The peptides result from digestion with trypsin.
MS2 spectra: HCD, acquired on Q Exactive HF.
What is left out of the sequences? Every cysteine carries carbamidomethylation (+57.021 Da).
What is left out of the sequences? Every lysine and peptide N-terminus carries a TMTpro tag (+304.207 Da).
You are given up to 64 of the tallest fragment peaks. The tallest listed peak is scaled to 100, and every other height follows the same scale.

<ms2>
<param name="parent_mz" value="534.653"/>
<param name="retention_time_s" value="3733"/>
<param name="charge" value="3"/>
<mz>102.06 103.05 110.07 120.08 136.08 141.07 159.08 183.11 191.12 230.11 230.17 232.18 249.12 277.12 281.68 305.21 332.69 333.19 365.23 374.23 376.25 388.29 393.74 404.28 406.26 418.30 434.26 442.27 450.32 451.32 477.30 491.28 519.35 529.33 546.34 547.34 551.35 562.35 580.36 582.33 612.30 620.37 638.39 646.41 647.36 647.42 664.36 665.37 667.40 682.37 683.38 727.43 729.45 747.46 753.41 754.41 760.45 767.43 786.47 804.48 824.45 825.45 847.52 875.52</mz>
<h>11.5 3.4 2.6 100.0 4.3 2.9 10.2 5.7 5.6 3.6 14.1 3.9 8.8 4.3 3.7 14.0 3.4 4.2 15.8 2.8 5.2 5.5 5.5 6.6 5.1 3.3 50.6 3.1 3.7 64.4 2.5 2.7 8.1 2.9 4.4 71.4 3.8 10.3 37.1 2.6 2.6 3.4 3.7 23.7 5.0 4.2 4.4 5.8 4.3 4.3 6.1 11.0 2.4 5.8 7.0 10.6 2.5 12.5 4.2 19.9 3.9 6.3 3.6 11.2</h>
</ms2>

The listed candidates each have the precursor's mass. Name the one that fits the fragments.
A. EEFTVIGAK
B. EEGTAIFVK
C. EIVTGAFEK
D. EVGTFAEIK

(C)

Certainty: 99%
What each peak is:
y1: 451.32
y2: 580.36
y3: 727.43
b1: 434.26
b2: 547.34
b3: 646.41
b4: 747.46
b5: 804.48
b6: 875.52
y2-H2O: 562.35
y2-H2O++: 281.68
b2-H2O: 529.33
b4-H2O: 729.45
b5-H2O: 786.47
a1: 406.26
a2: 519.35
a6: 847.52
int. TG-H2O: 141.07
int. TG: 159.08
int. TGA: 230.11
int. FE-CO: 249.12
int. FE: 277.12
imm(E): 102.06
imm(F): 120.08
whole tag: 305.21